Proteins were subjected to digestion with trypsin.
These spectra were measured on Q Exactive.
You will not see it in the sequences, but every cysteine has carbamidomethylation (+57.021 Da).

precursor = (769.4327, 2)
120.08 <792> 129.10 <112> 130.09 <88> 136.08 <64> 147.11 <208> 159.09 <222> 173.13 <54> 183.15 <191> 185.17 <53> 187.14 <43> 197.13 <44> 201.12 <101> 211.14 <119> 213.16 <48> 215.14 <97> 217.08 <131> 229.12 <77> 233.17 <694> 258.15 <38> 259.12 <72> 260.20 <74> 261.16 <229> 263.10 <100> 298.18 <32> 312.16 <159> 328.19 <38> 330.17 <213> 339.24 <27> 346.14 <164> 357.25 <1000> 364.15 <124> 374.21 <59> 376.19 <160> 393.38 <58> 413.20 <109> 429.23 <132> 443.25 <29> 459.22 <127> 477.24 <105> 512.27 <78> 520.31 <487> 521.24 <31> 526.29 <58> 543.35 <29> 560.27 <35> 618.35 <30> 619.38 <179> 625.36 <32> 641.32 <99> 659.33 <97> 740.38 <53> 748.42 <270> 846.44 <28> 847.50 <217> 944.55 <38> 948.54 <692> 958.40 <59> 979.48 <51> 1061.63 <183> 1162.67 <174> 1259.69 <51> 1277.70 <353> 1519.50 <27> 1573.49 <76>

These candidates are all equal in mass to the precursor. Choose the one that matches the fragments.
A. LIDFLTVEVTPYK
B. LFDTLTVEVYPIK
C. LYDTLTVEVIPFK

Answer: B (LFDTLTVEVYPIK). Matched ions (b and y): 1 for A, 14 for B and 1 for C.

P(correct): 0.99
Peak annotations:
immonium F 120.08
y1-H2O 129.10
y1-NH3 130.09
immonium Y 136.08
y1 147.11
TV-CO internal 173.13
PI-CO internal 183.15
TL-CO internal 187.14
TL-H2O internal 197.13
TV internal 201.12
PI internal 211.14
TL internal 215.14
DT internal 217.08
VE internal 229.12
a2 233.17
y2 260.20
b2 261.16
FD internal 263.10
DTL-H2O internal 312.16
VEV internal 328.19
DTL internal 330.17
y3-H2O 339.24
FDT-H2O internal 346.14
y3 357.25
FDT internal 364.15
YPI internal 374.21
b3 376.19
TVEV internal 429.23
LTVE internal 443.25
b4-H2O 459.22
b4 477.24
y4 520.31
y5 619.38
y6 748.42
y7 847.50
y8 948.54
y9 1061.63
y10 1162.67
y11-H2O 1259.69
y11 1277.70